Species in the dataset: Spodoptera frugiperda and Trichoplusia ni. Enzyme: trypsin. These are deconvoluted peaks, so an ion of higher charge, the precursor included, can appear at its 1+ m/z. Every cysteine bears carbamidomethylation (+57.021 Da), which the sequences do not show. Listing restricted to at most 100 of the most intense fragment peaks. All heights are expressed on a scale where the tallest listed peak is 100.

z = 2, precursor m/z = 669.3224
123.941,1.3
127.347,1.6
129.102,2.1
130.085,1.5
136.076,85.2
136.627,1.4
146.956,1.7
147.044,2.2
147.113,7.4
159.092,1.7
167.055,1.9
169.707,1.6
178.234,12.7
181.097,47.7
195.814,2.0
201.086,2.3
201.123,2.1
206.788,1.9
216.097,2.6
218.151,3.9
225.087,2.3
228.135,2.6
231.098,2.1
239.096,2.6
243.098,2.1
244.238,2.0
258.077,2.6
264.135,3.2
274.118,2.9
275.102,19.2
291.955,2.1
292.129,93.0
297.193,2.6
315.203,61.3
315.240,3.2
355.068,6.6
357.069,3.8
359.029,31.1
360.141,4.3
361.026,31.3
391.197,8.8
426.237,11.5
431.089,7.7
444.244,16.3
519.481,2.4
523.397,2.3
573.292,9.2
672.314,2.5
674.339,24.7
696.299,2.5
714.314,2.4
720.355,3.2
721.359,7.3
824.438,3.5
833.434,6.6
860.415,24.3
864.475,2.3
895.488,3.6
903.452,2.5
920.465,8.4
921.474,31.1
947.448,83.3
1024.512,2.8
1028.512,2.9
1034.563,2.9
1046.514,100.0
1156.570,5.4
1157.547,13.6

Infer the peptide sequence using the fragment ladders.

Precursor neutral mass is 1336.630 Da (m/z 669.3224, charge state 2+).

y ions, from the C-terminus, starting at water plus a proton (19.018):
y1 147.113: +128.095 = K
y2 218.151: +71.038 = A
y3 315.203: +97.052 = P
y4 444.244: +129.041 = E
y5 573.292: +129.048 = E
y6 674.339: +101.047 = T
y7 860.415: +186.076 = W
y8 947.448: +87.033 = S
y9 1046.514: +99.066 = V
From: last y ion; to: whole peptide (MH+); difference: 291.12 = maybe Q + Y; order not shown

Stepping through the b ions from the N-terminus, beginning from a proton (1.007):
b2 292.129: +291.122 = maybe Q + Y; order not shown
b3 391.197: +99.068 = V

These steps get as far as [gap 291.122]VSWTEEPAK, leaving the gaps open.

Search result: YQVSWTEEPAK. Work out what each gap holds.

291.122 = YQ (calculated 291.122)
The whole peptide comes to 1336.630 Da, against 1336.630 measured.

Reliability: 0.99
Matched peaks:
y1-H2O: 129.10
y1-NH3: 130.09
immonium Y: 136.08
y1: 147.11
immonium W: 159.09
y2-NH3: 201.12
y2: 218.15
int(QV): 228.14
int(TE): 231.10
a2: 264.14
b2-H2O: 274.12
b2-NH3: 275.10
b2: 292.13
y3-H2O: 297.19
y3: 315.20
int(TEE): 360.14
b3: 391.20
y4-H2O: 426.24
y4: 444.24
y5: 573.29
y6: 674.34
y7: 860.42
y8: 947.45
y9-H2O: 1028.51
y9: 1046.51
y10-H2O: 1156.57
y10-NH3: 1157.55